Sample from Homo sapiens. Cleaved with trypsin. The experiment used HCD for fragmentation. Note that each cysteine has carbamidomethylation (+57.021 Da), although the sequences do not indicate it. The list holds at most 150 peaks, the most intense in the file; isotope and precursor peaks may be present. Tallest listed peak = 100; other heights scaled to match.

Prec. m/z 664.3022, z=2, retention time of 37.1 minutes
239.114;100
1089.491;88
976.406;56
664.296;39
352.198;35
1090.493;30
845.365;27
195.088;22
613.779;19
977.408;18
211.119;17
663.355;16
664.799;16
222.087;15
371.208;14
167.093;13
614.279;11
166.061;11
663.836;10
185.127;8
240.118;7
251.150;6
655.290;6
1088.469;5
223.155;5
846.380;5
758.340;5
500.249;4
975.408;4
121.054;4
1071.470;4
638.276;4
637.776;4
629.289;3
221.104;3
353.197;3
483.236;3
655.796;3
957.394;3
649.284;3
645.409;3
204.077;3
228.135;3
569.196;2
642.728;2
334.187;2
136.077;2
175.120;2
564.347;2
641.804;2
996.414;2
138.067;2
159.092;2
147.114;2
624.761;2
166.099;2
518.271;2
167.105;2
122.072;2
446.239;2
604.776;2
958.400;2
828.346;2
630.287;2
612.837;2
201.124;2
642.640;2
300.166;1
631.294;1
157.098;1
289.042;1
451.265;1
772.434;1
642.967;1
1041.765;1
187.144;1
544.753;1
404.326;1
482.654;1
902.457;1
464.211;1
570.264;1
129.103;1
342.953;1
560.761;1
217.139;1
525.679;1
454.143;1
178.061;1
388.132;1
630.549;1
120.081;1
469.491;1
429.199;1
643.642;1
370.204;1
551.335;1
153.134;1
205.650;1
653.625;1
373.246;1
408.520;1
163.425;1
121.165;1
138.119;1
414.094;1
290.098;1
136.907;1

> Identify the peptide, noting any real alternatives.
{"THLMSEEEWR[Label:13C(6)15N(4)]": "99%"}

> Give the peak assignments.
mz,ion
159.092,immonium W
185.127,y1
211.119,a2
221.104,b2-H2O
223.155,internal-HL-CO
239.114,b2
240.118,b2 isotope
251.150,internal-HL
334.187,b3-H2O
352.198,b3
353.197,y2-H2O
371.208,y2
388.132,internal-EEE
483.236,b4
500.249,y3
570.264,b5
604.776,y9-H2O++
613.779,y9++
614.279,y9++ isotope
629.289,y4
630.287,y4 isotope
631.294,y4 2nd isotope
655.290,precursor-H2O++
655.796,precursor-H2O++ isotope
664.296,precursor++
664.799,precursor++ isotope
758.340,y5
845.365,y6
846.380,y6 isotope
957.394,b8
958.400,b8 isotope
976.406,y7
977.408,y7 isotope
1071.470,y8-H2O
1089.491,y8
1090.493,y8 isotope

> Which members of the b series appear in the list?
b2, b3, b4, b5 and b8.